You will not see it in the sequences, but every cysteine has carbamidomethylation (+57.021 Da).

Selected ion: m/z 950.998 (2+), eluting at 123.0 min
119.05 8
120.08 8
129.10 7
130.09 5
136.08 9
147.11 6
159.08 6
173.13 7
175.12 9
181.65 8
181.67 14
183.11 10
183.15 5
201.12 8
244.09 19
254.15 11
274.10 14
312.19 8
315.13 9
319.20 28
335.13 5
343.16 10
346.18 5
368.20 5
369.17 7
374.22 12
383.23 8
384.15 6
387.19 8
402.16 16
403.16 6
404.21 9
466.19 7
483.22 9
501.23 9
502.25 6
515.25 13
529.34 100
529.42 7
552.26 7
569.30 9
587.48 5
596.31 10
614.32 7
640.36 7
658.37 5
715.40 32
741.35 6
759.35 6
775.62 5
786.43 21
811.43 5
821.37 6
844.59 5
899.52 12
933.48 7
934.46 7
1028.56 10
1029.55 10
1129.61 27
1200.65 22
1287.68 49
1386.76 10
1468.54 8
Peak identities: y1 = 147.11; y3 = 319.20; y5 = 529.34; y7 = 715.40; y8 = 786.43; y9 = 899.52; y10 = 1028.56; y11 = 1129.61; y12 = 1200.65; y13 = 1287.68; y14 = 1386.76; b2 = 201.12; b4 = 387.19; b5 = 515.25; b6 = 614.32; y1-H2O = 129.10; y1-NH3 = 130.09; b2-H2O = 183.11; b3-H2O = 254.15; b6-H2O = 596.31; a2 = 173.13; internal SA = 159.08; internal DQ = 244.09; internal SAD = 274.10; internal PIT = 312.19; internal ADQ = 315.13; internal DQV = 343.16; internal PITA = 383.23; internal SADQ = 402.16
Top hit: LSADQVSATELAGEPITAK (almost certain, 99%)
Calculated mass: 1899.9789 Da
Bond coverage: 13 of 18
Protein match: Probable phosphoglucomutase PgmA (Glucose phosphomutase) (PGM) (pgmA, I6Y2G3)

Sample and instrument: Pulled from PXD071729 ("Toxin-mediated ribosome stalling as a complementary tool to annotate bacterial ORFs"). The specimen is from Mycobacterium tuberculosis H37Rv. Protease: trypsin. The data come from Orbitrap Eclipse.